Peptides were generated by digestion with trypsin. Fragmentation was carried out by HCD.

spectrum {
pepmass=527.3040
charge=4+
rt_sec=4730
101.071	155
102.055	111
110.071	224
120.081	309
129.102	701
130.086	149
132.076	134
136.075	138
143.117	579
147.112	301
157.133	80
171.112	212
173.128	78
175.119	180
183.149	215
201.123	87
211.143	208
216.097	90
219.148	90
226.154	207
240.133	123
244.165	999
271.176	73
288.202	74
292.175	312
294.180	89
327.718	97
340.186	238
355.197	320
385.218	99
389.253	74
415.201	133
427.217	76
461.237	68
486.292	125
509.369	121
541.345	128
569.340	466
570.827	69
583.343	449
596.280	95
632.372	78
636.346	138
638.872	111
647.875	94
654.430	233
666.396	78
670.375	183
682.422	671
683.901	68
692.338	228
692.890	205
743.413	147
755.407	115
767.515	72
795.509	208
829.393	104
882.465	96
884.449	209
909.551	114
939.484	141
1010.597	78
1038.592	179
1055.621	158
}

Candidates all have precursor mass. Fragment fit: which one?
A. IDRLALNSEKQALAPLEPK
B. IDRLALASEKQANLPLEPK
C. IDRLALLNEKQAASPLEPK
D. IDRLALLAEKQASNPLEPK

C; IDRLALLNEKQAASPLEPK. Totals of matched b and y ions: 10 for A, 8 for B, 13 for C and 9 for D.

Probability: 0.99
Annotated peaks: 147.112 (y1), 244.165 (y2), 486.292 (y4), 583.343 (y5), 292.175 (y5 2+), 670.375 (y6), 385.218 (b3), 569.340 (b5), 682.422 (b6), 795.509 (b7), 909.551 (b8), 1038.592 (b9), 647.875 (b11 2+), 129.102 (y1-H2O), 130.086 (y1-NH3), 226.154 (y2-H2O), 355.197 (y3-H2O), 389.253 (b7-H2O 2+), 638.872 (b11-H2O 2+), 201.123 (a2), 541.345 (a5), 654.430 (a6), 767.515 (a7), 1010.597 (a9), 183.149 (int. PL-CO), 211.143 (int. PL), 340.186 (int. PLE), 427.217 (int. SPLE), 101.071 (immonium Q), 102.055 (immonium E)